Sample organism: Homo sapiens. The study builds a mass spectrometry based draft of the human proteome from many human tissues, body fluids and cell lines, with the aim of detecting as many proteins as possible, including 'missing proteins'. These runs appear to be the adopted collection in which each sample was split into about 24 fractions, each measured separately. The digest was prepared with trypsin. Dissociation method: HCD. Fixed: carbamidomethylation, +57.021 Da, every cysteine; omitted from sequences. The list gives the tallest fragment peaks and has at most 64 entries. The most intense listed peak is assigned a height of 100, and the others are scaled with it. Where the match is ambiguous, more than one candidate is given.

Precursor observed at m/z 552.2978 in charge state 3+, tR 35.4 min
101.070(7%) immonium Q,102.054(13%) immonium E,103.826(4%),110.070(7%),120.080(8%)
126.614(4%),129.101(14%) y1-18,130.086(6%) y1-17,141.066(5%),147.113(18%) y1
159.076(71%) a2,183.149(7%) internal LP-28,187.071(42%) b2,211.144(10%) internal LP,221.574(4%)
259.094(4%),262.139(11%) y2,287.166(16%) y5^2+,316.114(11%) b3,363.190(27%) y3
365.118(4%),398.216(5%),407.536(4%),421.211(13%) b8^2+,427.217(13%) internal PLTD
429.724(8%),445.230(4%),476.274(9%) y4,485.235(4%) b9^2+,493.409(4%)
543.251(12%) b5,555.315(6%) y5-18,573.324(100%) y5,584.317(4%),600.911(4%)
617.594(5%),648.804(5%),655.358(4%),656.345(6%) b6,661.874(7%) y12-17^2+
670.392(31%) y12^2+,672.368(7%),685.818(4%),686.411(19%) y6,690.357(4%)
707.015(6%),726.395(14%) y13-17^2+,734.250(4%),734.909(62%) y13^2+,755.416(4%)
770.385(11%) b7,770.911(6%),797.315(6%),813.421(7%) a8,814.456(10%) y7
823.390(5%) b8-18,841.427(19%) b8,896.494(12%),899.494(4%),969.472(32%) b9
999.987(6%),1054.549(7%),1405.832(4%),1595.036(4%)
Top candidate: DAEARINAQLPLTDK
Confidence: very strong, 99%
Alternatives: n/a
Modifications: none
Monoisotopic mass: 1653.8686 Da
Intensity explained: 79%
Bonds covered: 12 of 14
Source protein: Dephospho-CoA kinase domain-containing protein (DCAKD, Q8WVC6)
Position in protein: 154-168
Order not shown by the fragments: D1-A2, A4-R5